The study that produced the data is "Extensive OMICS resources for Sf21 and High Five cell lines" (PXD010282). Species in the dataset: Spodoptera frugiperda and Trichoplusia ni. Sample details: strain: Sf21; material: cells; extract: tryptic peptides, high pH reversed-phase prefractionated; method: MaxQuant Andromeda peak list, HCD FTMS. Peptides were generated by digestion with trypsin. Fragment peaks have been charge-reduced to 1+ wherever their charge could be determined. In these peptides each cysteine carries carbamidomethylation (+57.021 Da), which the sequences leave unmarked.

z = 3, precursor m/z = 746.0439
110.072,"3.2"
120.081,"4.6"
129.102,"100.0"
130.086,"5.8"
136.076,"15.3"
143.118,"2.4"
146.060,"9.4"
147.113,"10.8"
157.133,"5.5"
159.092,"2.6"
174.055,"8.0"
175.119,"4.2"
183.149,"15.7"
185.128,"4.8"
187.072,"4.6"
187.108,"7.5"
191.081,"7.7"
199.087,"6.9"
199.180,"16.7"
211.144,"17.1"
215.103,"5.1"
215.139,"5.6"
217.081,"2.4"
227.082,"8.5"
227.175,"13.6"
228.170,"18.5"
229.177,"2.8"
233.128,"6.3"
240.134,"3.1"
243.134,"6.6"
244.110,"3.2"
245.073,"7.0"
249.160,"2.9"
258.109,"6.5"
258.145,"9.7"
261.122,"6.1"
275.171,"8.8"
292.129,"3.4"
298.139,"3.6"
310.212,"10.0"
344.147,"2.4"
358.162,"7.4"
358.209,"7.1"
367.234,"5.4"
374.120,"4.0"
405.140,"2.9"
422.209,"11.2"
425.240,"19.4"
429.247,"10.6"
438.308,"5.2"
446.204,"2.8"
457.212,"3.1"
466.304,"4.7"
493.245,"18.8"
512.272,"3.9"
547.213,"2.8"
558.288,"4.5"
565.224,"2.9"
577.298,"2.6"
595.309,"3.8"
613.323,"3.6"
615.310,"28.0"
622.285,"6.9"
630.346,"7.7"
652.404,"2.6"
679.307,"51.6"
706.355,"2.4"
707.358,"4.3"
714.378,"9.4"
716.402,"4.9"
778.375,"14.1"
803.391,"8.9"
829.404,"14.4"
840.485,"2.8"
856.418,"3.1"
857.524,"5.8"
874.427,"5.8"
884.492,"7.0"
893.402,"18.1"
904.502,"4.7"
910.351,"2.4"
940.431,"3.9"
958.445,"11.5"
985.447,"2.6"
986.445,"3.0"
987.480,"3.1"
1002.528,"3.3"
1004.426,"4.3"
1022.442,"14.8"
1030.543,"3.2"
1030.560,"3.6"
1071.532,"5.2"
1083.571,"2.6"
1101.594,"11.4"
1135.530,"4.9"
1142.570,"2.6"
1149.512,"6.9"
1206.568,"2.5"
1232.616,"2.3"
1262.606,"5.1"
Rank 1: VKPLVDSTW(+3.99)ALEDVGEAM(+15.99)QK
Estimated probability: 0.90
Could also be: none
Monoisotopic mass: 2235.1093 Da
Error: +0.3 ppm
Intensity explained: 61%
Bonds covered: 15 of 19
Ion assignments: y1 147.11 | y2 275.17 | y3 422.21 | y4 493.25 | y5 622.29 | y6 679.31 | y7 778.38 | y8 893.40 | y9 1022.44 | y10 1135.53 | y11 1206.57 | b2 228.17 | b4 438.31 | b6 652.40 | b8 840.49 | b9 1030.56 | b10 1101.59 | y1-18 129.10 | y1-17 130.09 | y2-17 258.15 | y3-64 358.21 | y4-64 429.25 | y5-64 558.29 | y6-64 615.31 | y7-64 714.38 | y8-64 829.40 | y9-64 958.45 | y9-18 1004.43 | y10-64 1071.53 | y11-64 1142.57 | b2-17 211.14 | int(GEA) 258.11 | int(PLV) 310.21 | int(EDV) 344.15 | int(LED) 358.16 | int(PLVD) 425.24 | int(PLVDS) 512.27 | int(PLVDST) 613.32 | imm W 159.09 | b2 13C 229.18